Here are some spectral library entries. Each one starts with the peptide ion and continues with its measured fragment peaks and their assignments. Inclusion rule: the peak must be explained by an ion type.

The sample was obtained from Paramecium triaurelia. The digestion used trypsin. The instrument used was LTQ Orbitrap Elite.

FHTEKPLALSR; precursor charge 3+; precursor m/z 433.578
110.071  11.4% [H immonium];
120.080  17.7% [F immonium];
175.118  6.2% [y1];
201.123  2.2% [LS internal];
231.097  5.9% [TE internal];
239.115  6.8% [HT internal];
245.124  3.9% [y2-NH3];
257.139  23.4% [a2];
262.151  9.7% [y2];
285.134  75.5% [b2];
313.158  4.7% [b5-H2O^2];
328.708  39.1% [y6^2];
361.684  4.8% [b6-H2O^2];
368.172  4.1% [b3-H2O];
370.689  12.2% [b6^2];
375.233  31.8% [y3];
384.554  93.8% [y10^3];
386.182  11.6% [b3];
392.755  20.1% [y7^2];
418.224  3.4% [b7-H2O^2];
427.575  39.7% [prec-H2O^3];
446.272  100.0% [y4];
498.794  4.6% [y9-H2O^2];
507.801  49.5% [y9^2];
515.226  8.0% [b4];
559.357  42.8% [y5];
567.326  12.4% [y10-H2O^2];
576.330  13.1% [y10^2];
625.309  5.6% [b5-H2O];
643.320  9.2% [b5];
656.409  95.2% [y6];
784.506  9.0% [y7];
913.554  3.5% [y8]
Confidence in the match: 99%